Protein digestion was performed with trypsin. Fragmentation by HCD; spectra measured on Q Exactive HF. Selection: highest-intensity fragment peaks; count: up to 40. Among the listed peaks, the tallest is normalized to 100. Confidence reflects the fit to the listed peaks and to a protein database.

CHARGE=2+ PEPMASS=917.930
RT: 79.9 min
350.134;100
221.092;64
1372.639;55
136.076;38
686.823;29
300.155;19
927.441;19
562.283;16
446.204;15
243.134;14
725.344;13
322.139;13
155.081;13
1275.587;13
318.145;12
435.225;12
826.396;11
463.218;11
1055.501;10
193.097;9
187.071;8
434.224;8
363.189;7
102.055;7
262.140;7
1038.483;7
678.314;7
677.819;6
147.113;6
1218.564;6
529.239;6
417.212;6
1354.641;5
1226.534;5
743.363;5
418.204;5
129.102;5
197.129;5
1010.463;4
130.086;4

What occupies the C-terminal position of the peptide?
K (lysine).

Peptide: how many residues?
17 residues long.

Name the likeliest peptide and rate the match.
1. YGELPGYQTTYGAATDK [99%]

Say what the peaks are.
- 350.134: b_3
- 221.092: b_2
- 1372.639: y_13
- 136.076: immonium Y
- 686.823: y_13^2
- 300.155: int GEL
- 927.441: y_9
- 562.283: y_6
- 446.204: int PGYQ
- 243.134: int EL
- 725.344: y_7
- 322.139: a_3
- 155.081: int PG
- 1275.587: y_12
- 318.145: int PGY
- 435.225: a_4
- 826.396: y_8
- 463.218: b_4
- 1055.501: y_10
- 193.097: a_2
- 187.071: int GE
- 434.224: y_4
- 363.189: y_3
- 102.055: immonium E
- 262.140: y_2
- 1038.483: y_10-NH3
- 678.314: y_13-NH3^2
- 677.819: y_13-H2O^2
- 147.113: y_1
- 1218.564: y_11
- 743.363: y_14^2
- 129.102: y_1-H2O
- 130.086: y_1-NH3

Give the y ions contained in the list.
y1, y2, y3, y4, y6, y7, y8, y9, y10, y11, y12, y13 and y14.